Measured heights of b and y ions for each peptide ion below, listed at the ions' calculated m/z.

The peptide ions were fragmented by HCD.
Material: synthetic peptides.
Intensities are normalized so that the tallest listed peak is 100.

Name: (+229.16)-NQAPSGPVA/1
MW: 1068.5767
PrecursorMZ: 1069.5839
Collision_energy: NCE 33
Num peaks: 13
286.176 4 y3
343.198 5 y4
344.213 16 b1
430.230 2 y5
472.272 57 b2
527.282 26 y6
543.309 100 b3
598.320 9 y7
640.362 5 b4
727.394 15 b5
784.415 25 b6
881.468 2 b7
980.536 13 b8

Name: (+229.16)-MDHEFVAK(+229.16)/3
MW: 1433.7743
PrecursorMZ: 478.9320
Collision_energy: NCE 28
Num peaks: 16
307.152 34 b3 2+
347.228 1 y4 2+
371.673 100 b4 2+
376.276 19 y1
445.207 66 b5 2+
447.313 85 y2
476.238 14 b2
480.279 1 y6 2+
494.742 16 b6 2+
530.260 4 b7 2+
546.381 44 y3
613.297 24 b3
693.450 29 y4
742.339 13 b4
822.492 3 y5
889.408 3 b5

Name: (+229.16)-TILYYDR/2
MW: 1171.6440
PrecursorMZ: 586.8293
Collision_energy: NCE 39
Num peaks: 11
175.119 100 y1
290.146 5 y2
331.218 34 b1
444.302 45 b2
453.209 5 y3
557.386 48 b3
616.273 7 y4
720.449 18 b4
729.357 7 y5
842.441 7 y6
998.540 7 b6

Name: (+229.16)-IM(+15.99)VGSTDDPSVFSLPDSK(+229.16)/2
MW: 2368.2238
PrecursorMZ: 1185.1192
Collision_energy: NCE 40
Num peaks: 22
343.254 44 b1
376.276 19 y1
463.308 90 y2
490.290 16 b2
578.335 5 y3
589.358 4 b3
646.380 4 b4
675.387 100 y4
733.412 3 b5
788.472 15 y5
834.459 1 b6
875.504 14 y6
949.486 6 b7
1022.572 13 y7
1064.513 17 b8
1121.640 3 y8
1208.672 2 y9
1248.598 3 b10
1305.725 18 y10
1347.666 1 b11
1420.752 2 y11
1535.779 1 y12

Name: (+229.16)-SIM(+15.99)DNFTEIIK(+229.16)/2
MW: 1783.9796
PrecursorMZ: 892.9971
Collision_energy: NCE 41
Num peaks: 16
317.202 100 b1
376.276 100 y1
430.286 47 b2
489.360 55 y2
577.322 3 b3
602.444 29 y3
692.349 7 b4
731.486 20 y4
806.392 6 b5
832.534 15 y5
953.460 2 b6
979.603 7 y6
1054.508 1 b7
1093.646 10 y7
1183.550 3 b8
1208.672 3 y8

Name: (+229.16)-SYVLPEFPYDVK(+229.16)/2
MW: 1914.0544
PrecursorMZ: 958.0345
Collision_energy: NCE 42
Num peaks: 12
317.202 56 b1
376.276 36 y1
475.344 52 y2
480.266 100 b2
579.334 71 b3
590.371 11 y3
692.418 23 b4
753.434 3 y4
850.487 16 y5
918.513 4 b6
997.556 3 y6
1223.651 3 y8

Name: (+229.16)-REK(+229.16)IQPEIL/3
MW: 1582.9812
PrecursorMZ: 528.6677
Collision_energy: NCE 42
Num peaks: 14
132.102 36 y1
193.639 4 b1 2+
245.186 15 y2
258.161 4 b2 2+
386.271 9 b1
436.790 17 b3 2+
493.332 43 b4 2+
515.314 6 b2
535.345 17 y7 2+
557.361 87 b5 2+
605.887 19 b6 2+
670.409 100 b7 2+
726.951 2 b8 2+
1113.714 2 b5

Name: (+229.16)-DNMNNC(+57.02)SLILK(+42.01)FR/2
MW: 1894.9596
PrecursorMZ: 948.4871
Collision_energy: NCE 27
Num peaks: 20
175.119 75 y1
322.187 24 y2
345.197 100 b1
459.240 36 b2
492.293 27 y3
590.281 30 b3
605.377 30 y4
704.323 24 b4
718.461 13 y5
818.366 15 b5
831.545 8 y6
918.577 15 y7
978.397 7 b6
1065.429 9 b7
1078.608 7 y8
1178.513 10 b8
1192.651 9 y9
1291.597 9 b9
1404.681 8 b10
1551.777 4 y12

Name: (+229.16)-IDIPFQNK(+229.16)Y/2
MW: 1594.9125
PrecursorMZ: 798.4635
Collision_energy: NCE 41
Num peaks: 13
343.254 12 b1
458.281 100 b2
539.339 9 y2
571.365 18 b3
653.382 9 y3
668.418 4 b4
781.441 8 y4
815.486 4 b5
928.509 6 y5
943.545 2 b6
1025.562 29 y6
1138.646 5 y7
1253.673 5 y8

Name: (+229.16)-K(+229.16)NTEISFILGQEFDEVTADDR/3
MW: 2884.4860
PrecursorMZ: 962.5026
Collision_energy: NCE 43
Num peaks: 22
175.119 57 y1
290.146 49 y2
401.763 10 b3 2+
405.173 6 y3
466.284 81 b4 2+
522.826 38 b5 2+
566.342 100 b6 2+
577.258 8 y5
587.428 8 b1
639.877 25 b7 2+
676.326 12 y6
696.419 9 b8 2+
752.961 4 b9 2+
805.369 21 y7
920.396 7 y8
931.561 18 b4
1044.645 4 b5
1067.464 10 y9
1131.677 8 b6
1278.746 5 b7
1381.587 6 y12
1494.671 4 y13